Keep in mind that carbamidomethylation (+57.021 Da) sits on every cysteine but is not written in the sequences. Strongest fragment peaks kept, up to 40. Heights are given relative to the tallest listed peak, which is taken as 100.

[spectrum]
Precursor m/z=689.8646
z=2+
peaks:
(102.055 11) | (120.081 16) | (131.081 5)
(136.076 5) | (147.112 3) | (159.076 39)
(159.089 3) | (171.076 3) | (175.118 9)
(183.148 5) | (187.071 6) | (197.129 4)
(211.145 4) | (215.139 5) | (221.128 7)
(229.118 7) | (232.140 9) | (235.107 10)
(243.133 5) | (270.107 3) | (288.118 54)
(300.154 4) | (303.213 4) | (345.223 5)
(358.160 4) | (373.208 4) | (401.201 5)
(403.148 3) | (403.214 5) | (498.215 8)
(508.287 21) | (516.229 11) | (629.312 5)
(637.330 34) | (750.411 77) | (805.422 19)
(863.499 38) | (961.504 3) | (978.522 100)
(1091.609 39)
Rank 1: TGEIDILEYIGR
Match confidence: near certain
Modifications: none
Elemental formula: C61H99N15O21
Error: +0.5 ppm
Matched intensity: 86%
Bond coverage: 10 of 11
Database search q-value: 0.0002
Neutral mass: 1377.715 Da
Fragment ions:
- imm(E), 102.06
- a2, 131.08
- imm(Y), 136.08
- b2, 159.08
- y1, 175.12
- int(GE), 187.07
- int(EI-CO), 215.14
- int(ID), 229.12
- y2, 232.14
- int(EI), 243.13
- b3-H2O, 270.11
- b3, 288.12
- int(GEI), 300.15
- y3, 345.22
- int(EID), 358.16
- a4, 373.21
- b4, 401.20
- b5-H2O, 498.22
- y4, 508.29
- b5, 516.23
- b6, 629.31
- y5, 637.33
- y6, 750.41
- y7, 863.50
- y8-NH3, 961.50
- y8, 978.52
- y9, 1091.61

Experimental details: The analysed material came from Flavobacterium johnsoniae. The sample: strain: CJ1827 (streptomycin-resistant derivative of ATCC 17061); material: cell lysate; medium: Casitone Yeast Extract (CYE); extract: anti-GFP co-immunoprecipitation after DSSO cross-linking. Digestion protease: trypsin. What were the spectra measured on? Q Exactive Plus. Where isotope peaks gave a fragment's charge, it was converted to its singly charged m/z.